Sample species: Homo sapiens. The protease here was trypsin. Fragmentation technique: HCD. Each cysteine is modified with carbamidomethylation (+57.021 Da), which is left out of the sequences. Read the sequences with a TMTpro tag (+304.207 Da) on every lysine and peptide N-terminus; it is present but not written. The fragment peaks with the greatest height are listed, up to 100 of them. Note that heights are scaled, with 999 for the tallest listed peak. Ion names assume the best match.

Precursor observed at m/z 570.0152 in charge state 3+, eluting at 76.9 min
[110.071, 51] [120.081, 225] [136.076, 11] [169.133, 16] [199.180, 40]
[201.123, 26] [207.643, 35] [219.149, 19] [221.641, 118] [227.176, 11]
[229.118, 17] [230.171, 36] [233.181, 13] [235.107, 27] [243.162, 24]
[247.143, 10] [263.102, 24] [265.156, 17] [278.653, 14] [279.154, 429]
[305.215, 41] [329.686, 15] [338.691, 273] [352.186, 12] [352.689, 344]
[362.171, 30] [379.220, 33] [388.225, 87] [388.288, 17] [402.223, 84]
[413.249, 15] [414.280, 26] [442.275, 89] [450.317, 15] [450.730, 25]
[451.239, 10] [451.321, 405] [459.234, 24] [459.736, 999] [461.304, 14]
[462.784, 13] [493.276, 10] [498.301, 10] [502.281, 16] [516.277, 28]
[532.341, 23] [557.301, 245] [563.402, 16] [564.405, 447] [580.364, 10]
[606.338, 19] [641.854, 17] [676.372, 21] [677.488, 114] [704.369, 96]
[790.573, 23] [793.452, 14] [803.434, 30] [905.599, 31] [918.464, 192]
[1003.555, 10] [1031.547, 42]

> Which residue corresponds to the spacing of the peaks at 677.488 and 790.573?
Gap: 113.085 | Match: leucine or isoleucine (L/I) | Residue mass: 113.084

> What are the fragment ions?
451.321 = y1 +K, 564.405 = y2 +I, 677.488 = y3 +I, 790.573 = y4 +L, 905.599 = y5 +D, 442.275 = b1 +H, 221.641 = b1^2+, 557.301 = b2 +D, 279.154 = b2^2+, 704.369 = b3 +F, 352.689 = b3^2+, 803.434 = b4 +V, 402.223 = b4^2+, 918.464 = b5 +D, 459.736 = b5^2+, 1031.547 = b6 +L, 516.277 = b6^2+, 450.730 = b5-H2O^2+, 414.280 = a1, 676.372 = a3, 1003.555 = a6, 199.180 = internal LI-CO, 201.123 = internal DL-CO, 219.149 = internal FV-CO, 227.176 = internal LI, 229.118 = internal DL, 235.107 = internal DF-CO, 247.143 = internal FV, 263.102 = internal DF, 362.171 = internal DFV, 110.071 = imm. H, 120.081 = imm. F, 305.215 = whole tag

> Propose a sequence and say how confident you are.
HDFVDLIIK (confidence 0.99)

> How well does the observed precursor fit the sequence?
Compared with the calculated m/z (570.0145), the error amounts to +1.2 ppm.

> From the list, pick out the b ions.
b1, b2, b3, b4, b5 and b6.

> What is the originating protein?
Serine/threonine-protein phosphatase 6 regulatory subunit 3 (PPP6R3, Q5H9R7), residues 147 to 155.